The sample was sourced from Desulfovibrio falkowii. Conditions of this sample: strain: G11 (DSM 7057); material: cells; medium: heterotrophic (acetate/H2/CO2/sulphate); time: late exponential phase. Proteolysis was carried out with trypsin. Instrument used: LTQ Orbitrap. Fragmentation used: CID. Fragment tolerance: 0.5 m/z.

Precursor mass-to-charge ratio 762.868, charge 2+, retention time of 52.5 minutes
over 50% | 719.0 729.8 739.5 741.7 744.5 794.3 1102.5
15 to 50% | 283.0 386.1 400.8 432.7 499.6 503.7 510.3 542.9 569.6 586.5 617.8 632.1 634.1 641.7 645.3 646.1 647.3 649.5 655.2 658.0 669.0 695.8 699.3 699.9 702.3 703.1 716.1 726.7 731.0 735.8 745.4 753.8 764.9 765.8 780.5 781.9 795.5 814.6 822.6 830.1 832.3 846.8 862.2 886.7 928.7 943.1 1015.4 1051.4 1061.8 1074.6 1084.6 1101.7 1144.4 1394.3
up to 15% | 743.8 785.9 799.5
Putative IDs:
1) MEYSAEDISPVRK (0.90)
PTMs: none; Share of listed intensity explained: 7%; Backbone bonds with an ion: 4 of 12; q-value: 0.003; Protein match: Trigger factor (tig, A0ABQ0E9B9); Protein positions: 1-13; Protein's organism: Desulfovibrio falkowii; Precursor neutral mass: 1523.721 Da
What each peak is: 1084.6 is y10-NH3, 699.3 is y6, 814.6 is y7, 586.5 is y5, 753.8 is parent-H2O^2+, 1101.7 is y10